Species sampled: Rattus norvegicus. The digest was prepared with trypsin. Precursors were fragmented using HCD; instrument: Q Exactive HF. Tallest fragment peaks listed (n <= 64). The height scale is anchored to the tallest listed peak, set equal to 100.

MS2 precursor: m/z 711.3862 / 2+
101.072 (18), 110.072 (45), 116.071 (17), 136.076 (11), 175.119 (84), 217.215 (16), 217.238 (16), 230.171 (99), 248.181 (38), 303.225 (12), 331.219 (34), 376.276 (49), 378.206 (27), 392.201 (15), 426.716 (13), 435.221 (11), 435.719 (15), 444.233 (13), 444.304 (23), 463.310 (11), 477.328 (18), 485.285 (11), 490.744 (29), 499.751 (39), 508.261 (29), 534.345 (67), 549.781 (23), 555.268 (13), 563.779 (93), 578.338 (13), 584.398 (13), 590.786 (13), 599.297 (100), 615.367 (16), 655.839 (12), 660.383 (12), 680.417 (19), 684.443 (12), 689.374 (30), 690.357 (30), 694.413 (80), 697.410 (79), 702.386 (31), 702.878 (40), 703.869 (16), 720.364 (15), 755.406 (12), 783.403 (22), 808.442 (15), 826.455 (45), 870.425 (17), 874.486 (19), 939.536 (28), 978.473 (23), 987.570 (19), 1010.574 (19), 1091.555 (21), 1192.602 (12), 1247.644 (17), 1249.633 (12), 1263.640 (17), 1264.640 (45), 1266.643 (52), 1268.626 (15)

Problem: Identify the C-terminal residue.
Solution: Residue: arginine (R).

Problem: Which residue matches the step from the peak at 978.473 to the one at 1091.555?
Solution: That is a gap of 113.082, so it matches leucine or isoleucine (L/I) (residue mass 113.084).

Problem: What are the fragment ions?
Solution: y1+ +R at 175.119, y8+ at 978.473, y9+ +I at 1091.555, b1+ +[TMT6plex]-T at 331.219, b2+ +I at 444.304, b6+ at 874.486, b7+ +L at 987.570, b9+ +ME at 1247.644, a1+ at 303.225, precursor-H2O++ at 702.386, precursor-NH3++ at 702.878, intact tag at 230.171

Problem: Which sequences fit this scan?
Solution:
1) [TMT6plex]-TITNNTLMER | 0.99

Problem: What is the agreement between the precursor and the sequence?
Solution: Calculated m/z 711.3846 implies an error of +2.2 ppm.

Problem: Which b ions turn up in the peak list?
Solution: b1, b2, b6, b7 and b9.

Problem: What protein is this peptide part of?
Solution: Zinc finger, DBF-type containing 2 (Zdbf2, D4A582), residues 38 to 47 (other genes whose proteins hold it: 1).

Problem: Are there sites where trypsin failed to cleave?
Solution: No missed cleavages.